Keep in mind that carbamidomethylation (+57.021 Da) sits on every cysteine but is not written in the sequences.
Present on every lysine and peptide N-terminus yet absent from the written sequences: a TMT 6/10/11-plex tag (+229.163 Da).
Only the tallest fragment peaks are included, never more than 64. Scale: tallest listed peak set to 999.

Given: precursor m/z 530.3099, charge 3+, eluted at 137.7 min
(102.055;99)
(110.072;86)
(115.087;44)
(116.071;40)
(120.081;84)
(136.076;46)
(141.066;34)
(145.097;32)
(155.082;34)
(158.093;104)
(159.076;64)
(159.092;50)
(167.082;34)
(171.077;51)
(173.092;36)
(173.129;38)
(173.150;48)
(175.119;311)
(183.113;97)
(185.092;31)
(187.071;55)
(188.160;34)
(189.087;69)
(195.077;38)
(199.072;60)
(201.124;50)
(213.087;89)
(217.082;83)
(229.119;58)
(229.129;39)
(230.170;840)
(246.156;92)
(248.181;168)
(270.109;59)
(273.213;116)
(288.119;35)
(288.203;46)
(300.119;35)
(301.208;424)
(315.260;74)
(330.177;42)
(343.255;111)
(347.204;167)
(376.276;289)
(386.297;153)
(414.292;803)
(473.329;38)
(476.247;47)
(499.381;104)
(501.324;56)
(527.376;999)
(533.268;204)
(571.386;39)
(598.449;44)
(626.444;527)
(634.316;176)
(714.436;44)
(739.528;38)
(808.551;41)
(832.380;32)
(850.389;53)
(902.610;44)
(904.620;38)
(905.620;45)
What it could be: {"AIIVLSETGETAR": "very strong, 99%"}
Formula: C66[13C]4H122N17[15N]O23; Mass error: +2.8 ppm; Explained intensity: 78%; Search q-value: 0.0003; Observed mass: 1587.908 Da; Residues the ladder does not order: S6-E7
Marked peaks:
- 527.38: b3
- 230.17: whole tag
- 414.29: b2
- 626.44: b4
- 301.21: b1
- 175.12: y1
- 533.27: y5
- 634.32: y6
- 347.20: y3
- 386.30: a2
- 273.21: a1
- 499.38: a3
- 158.09: y1-NH3
- 102.06: immonium E
- 183.11: int LS-H2O
- 246.16: y2
- 217.08: int SE
- 189.09: int SE-CO
- 159.08: int TG
- 199.07: int SE-H2O
- 270.11: int ETG-H2O
- 187.07: int GE
- 850.39: y8
- 201.12: int LS
- 476.25: y4
- 598.45: a4
- 330.18: y3-NH3
- 808.55: b6-H2O
- 229.13: y2-NH3
- 739.53: b5
- 173.13: int LS-CO
- 173.09: int TA
- 288.12: int ETG
- 155.08: int TA-H2O
- 141.07: int TG-H2O
- 832.38: y8-H2O
- 145.10: int TA-CO

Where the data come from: The sample under study is from Emiliania huxleyi. The enzyme used for digestion was trypsin. Setup: Q Exactive HF, HCD.